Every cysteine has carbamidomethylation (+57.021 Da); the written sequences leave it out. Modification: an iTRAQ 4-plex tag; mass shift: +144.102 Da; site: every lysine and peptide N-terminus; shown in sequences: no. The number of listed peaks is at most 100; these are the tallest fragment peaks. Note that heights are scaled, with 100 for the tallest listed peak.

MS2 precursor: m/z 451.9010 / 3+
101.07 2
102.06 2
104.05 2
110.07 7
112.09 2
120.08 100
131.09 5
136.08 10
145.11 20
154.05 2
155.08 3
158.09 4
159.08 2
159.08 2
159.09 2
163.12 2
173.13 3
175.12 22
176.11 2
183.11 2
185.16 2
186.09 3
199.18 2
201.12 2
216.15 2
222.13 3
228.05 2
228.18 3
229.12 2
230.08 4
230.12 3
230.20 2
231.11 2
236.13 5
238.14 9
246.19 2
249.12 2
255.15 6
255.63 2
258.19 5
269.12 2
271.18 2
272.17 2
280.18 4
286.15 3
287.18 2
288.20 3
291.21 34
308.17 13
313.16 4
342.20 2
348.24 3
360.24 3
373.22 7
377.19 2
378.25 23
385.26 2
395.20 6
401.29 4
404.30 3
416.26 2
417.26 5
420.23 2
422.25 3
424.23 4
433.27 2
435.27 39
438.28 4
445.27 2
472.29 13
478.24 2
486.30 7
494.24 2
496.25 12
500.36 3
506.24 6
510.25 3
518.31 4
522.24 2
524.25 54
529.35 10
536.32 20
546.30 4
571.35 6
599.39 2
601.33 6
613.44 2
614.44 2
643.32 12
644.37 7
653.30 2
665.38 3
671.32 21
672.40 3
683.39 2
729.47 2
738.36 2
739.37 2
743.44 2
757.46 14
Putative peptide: YSEFFTGSK
ID confidence: very high
Formula: C58[13C]6H92N12[15N]2O18
Monoisotopic mass: 1352.6856 Da
Error: -3.3 ppm
Intensity explained: 59%
Bond coverage: 8 of 8
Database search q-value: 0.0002
Precursor neutral mass: 1352.681 Da
Residues whose order the peaks leave open: none
Annotated peaks:
imm. E 102.06
imm. F 120.08
imm. Y 136.08
whole tag 145.11
int. TG 159.08
int. FT-H2O 231.11
int. FT 249.12
a1 280.18
y1 291.21
b1 308.17
y2-H2O 360.24
b2-H2O 377.19
y2 378.25
b2 395.20
y3-H2O 417.26
y3 435.27
a3 496.25
b3-H2O 506.24
y4-H2O 518.31
b3 524.25
y4 536.32
a4 643.32
b4-H2O 653.30
y5-H2O 665.38
b4 671.32
y5 683.39

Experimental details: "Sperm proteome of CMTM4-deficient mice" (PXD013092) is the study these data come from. The biological source of the sample is Mus musculus. Experimental condition: material: sperm; itraq mix: Cmtm4 knockout and wild type. Digested with trypsin. These spectra were measured on Q Exactive.